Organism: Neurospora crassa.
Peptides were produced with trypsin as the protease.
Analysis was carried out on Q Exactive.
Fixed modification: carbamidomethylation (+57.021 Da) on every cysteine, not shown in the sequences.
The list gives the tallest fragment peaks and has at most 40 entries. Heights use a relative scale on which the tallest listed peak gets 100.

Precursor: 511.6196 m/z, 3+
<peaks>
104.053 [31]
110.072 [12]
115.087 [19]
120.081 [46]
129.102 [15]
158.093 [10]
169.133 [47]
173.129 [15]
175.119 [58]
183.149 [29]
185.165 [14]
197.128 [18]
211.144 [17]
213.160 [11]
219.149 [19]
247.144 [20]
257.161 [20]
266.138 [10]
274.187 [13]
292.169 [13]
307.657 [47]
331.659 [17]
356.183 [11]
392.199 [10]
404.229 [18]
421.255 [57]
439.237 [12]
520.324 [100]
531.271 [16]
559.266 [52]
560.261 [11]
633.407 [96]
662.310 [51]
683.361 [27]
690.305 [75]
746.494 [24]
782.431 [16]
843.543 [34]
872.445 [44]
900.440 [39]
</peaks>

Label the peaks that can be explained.
m/z 104.053: imm(M)
m/z 120.081: imm(F)
m/z 158.093: y1-NH3
m/z 175.119: y1
m/z 183.149: internal PL-CO
m/z 185.165: internal IV-CO
m/z 211.144: internal PL
m/z 213.160: internal IV
m/z 219.149: internal VF-CO
m/z 247.144: internal VF
m/z 257.161: y2-NH3
m/z 274.187: y2
m/z 404.229: y3-NH3
m/z 421.255: y3
m/z 520.324: y4
m/z 531.271: a4
m/z 559.266: b4
m/z 633.407: y5
m/z 662.310: a5
m/z 690.305: b5
m/z 746.494: y6
m/z 843.543: y7
m/z 872.445: a7
m/z 900.440: b7

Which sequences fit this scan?
LRECMPLIVFVR
ID confidence: near certain